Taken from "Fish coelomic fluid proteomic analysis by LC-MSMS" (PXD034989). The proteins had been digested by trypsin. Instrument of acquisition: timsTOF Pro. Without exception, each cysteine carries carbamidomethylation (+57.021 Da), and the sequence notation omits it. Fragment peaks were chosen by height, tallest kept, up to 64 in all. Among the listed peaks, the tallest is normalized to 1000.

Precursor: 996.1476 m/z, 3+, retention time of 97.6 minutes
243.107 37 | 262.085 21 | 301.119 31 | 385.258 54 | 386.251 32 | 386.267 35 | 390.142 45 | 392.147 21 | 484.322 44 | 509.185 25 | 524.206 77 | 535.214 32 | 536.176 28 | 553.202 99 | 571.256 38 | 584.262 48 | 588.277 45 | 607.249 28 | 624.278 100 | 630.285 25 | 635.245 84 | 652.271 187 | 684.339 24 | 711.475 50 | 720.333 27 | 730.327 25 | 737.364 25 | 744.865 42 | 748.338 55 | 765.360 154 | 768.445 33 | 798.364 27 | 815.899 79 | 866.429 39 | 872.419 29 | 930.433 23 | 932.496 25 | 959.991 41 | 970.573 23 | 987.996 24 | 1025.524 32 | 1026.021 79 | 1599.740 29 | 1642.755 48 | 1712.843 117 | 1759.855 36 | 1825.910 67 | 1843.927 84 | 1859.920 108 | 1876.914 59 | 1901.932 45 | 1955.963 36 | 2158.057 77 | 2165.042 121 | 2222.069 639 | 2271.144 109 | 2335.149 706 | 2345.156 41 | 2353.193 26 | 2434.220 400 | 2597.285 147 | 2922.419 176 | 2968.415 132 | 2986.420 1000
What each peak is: b3 243.107, internal-NM[+15.9949] 262.085, y3 385.258, b4 390.142, y4 484.322, b5-NH3 536.176, b5 553.202, b6-CH4SO 588.277, a6 624.278, b6-NH3 635.245, b6 652.271, a7 737.364, b7-NH3 748.338, b7 765.360, y6 768.445, y16++ 959.991, y17++ 1025.524, y16-NH3 1901.932, y19-CH4SO 2158.057, y18 2165.042, y19 2222.069, y20-CH4SO 2271.144, y20 2335.149, y21 2434.220, y22 2597.285, precursor 2986.420
Assignment: AGNM[+15.9949]YVLGDMVNIEASVM[+15.9949]QYFHVPLR 90%
PTMs: oxidation on M4 and oxidation on M18 | Elemental formula: C132H204N34O39S3 | Backbone bonds with an ion: 11 of 25 | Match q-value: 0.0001 | Precursor neutral mass: 2985.421 Da | Residues the ladder does not order: A1-N3, V11-Y20, F21-H22, P24-R26